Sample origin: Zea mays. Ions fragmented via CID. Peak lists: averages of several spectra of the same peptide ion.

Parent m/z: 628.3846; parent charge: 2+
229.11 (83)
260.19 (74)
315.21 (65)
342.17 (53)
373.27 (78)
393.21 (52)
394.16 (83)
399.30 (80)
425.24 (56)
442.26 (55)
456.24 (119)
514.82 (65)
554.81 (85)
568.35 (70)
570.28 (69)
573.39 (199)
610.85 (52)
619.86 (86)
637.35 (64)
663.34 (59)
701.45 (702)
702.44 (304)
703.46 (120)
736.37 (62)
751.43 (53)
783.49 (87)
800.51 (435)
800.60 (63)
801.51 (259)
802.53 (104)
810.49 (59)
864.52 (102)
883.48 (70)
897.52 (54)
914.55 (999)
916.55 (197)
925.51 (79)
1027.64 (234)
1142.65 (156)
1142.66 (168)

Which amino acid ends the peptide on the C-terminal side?
Lysine, K.

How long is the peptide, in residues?
The peptide has 11 residues.

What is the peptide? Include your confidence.
* LDINVQSILLK | firm, 99%

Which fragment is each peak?
914.55 (y8) | 701.45 (y6) | 800.51 (y7) | 702.44 (y6 M+1) | 801.51 (y7 M+1) | 1027.64 (y9) | 573.39 (y5) | 1142.66 (y10) | 703.46 (y6 M+2) | 456.24 (b4) | 783.49 (y7-NH3) | 619.86 (prec-NH3^2) | 373.27 (y3) | 260.19 (y2) | 883.48 (b8) | 442.26 (internal QSIL) | 897.52 (y8-NH3) | 342.17 (internal NVQ)